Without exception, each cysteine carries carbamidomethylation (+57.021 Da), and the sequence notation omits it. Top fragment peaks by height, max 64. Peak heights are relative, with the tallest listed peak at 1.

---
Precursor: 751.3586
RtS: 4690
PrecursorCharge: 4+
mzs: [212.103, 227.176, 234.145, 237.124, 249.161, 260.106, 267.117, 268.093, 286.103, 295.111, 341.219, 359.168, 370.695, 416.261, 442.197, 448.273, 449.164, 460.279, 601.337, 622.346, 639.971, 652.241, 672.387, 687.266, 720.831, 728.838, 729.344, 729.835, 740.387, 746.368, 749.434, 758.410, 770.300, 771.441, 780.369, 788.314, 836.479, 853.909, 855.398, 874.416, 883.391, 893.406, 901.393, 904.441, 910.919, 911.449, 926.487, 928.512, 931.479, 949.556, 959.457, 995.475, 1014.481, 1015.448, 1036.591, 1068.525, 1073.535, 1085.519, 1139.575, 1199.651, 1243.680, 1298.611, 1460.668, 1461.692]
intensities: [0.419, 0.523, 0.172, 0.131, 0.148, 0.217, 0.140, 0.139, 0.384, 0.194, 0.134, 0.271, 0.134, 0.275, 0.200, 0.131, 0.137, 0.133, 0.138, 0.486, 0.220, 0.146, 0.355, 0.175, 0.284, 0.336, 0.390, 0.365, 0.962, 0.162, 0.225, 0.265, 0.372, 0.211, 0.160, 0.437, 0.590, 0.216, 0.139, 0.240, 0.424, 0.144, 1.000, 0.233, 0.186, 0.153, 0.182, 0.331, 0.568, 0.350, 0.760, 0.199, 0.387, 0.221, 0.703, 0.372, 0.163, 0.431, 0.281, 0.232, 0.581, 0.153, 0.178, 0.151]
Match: GGHFCGATLIAPNFVM[Dioxidation]SAAHCVANVNVR
Chance of being right: 85%
Next best: nothing close
Mods: dioxidation on M16 | Formula: C128H200N40O38S3 | Calculated monoisotopic mass: 3001.4109 Da | Error: -1.9 ppm | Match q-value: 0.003 | Protein: Neutrophil elastase (ELANE, P08246) | Protein's organism: Homo sapiens | Measured neutral mass: 3001.405 Da
Interpreted peaks:
mz,ion
601.337,y5
672.387,y6
771.441,y7
931.479,y8
1068.525,y9
1139.575,y10
1460.668,y13
780.369,y14 2+
853.909,y15 2+
910.919,y16 2+
959.457,y17 2+
639.971,y17 3+
687.266,b7
788.314,b8
901.393,b9
1014.481,b10
1085.519,b11
770.300,b8-H2O
883.391,b9-H2O
442.197,b9-H2O 2+
359.168,int PNF

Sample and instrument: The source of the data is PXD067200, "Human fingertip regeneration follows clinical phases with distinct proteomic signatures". The sample originates from Homo sapiens. The peptides come from proteins digested with trypsin. Source instrument: Q Exactive HF.